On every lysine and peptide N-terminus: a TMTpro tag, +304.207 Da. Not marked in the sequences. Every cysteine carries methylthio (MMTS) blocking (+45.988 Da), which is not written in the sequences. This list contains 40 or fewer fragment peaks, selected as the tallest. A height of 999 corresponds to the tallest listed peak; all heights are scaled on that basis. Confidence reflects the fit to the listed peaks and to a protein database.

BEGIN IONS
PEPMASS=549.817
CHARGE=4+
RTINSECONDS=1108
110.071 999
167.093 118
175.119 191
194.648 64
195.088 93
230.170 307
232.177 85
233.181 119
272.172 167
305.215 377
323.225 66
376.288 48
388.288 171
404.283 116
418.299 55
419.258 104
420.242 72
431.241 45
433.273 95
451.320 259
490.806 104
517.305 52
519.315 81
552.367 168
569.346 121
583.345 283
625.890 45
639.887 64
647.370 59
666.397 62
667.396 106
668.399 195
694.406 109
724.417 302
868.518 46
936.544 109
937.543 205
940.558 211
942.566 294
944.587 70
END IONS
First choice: NEKGQLGHGDTK, very high
Chemical formula: C76[13C]21H161N21[15N]6O29
Explained intensity: 53%
Bonds covered: 10 of 11
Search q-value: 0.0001
Protein: Protein RCC2 (RCC2, Q9P258)
Neutral mass: 2195.239 Da
Order not fixed by the main ion series: E2-K3
Peak assignments:
y1 451.320
y2 552.367
y3 667.396
y4 724.417
y5++ 431.241
b1 419.258
b3++ 490.806
b4++ 519.315
b5++ 583.345
b6++ 639.887
b7++ 668.399
internal GH-CO 167.093
internal GH 195.088
imm(H) 110.071
intact tag 305.215

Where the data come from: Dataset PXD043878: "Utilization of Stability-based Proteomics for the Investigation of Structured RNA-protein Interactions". The sample under study is from Homo sapiens. Experimental condition: strain: LNCaP; material: nuclear lysate. Enzyme used for proteolysis: trypsin. Instrument: Orbitrap Exploris 480 (fragmentation by HCD).